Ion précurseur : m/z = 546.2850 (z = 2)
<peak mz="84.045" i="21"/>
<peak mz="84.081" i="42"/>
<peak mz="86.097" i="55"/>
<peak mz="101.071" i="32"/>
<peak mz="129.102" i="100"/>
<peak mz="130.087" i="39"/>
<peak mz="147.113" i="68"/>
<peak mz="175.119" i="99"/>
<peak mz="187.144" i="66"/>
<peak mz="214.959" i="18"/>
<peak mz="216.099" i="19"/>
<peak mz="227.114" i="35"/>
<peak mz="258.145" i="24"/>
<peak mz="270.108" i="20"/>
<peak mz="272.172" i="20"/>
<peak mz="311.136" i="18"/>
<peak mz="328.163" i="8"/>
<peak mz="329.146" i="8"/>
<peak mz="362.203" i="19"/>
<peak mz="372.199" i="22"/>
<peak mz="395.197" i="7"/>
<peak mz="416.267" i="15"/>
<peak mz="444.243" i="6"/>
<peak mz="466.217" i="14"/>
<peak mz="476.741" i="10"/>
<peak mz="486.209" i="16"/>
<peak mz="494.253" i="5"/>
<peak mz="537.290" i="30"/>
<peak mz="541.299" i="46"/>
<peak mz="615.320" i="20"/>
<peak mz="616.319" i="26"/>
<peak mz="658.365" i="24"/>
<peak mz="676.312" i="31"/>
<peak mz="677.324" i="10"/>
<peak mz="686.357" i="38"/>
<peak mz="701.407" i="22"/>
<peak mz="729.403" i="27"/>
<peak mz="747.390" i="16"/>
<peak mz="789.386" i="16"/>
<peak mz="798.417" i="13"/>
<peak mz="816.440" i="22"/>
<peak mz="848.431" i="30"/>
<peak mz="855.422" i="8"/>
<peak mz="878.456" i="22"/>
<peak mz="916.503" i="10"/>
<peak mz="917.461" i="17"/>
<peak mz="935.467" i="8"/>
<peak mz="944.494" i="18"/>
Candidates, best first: {"SRTAMELQR": "95%"}
PTMs: none; Formula: C43H78N16O15S; Theoretical neutral mass: 1090.5553 Da; Error: +0.1 ppm; Backbone bonds with an ion: 5 of 8; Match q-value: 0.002; Source protein: SWI/SNF-related matrix-associated actin-dependent regulator of chromatin subfamily A member 5 (Smarca5, Q91ZW3); Neutral mass: 1090.555 Da; Order not fixed by the main ion series: S1-R2, A4-E6
Ion assignments: {"175.12": "y1+", "416.27": "y3+", "747.39": "y6+", "848.43": "y7+", "676.31": "b6+", "789.39": "b7+", "395.20": "b7++", "917.46": "b8+", "494.25": "y8-NH3++", "227.11": "b2-NH3+", "328.16": "b3-NH3+", "537.29": "p-H2O++", "84.05": "imm. E-H2O", "86.10": "imm. L/I", "101.07": "imm. Q"}
Probably mixed in: RQSATAAPGDAAPPAEK, charge 3, m/z 546.61; its peaks: y1+ 147.11, b3+ 372.20, y5+ 541.30, b6+ 615.32, b7+ 686.36, y9+ 855.42

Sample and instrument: The sample was prepared from Mus musculus. Sample conditions: material: nuclear extract; extract: GFP-trap immunoprecipitate. Cleavage enzyme: trypsin. The spectra come from Q Exactive HF-X, and fragmentation was by HCD.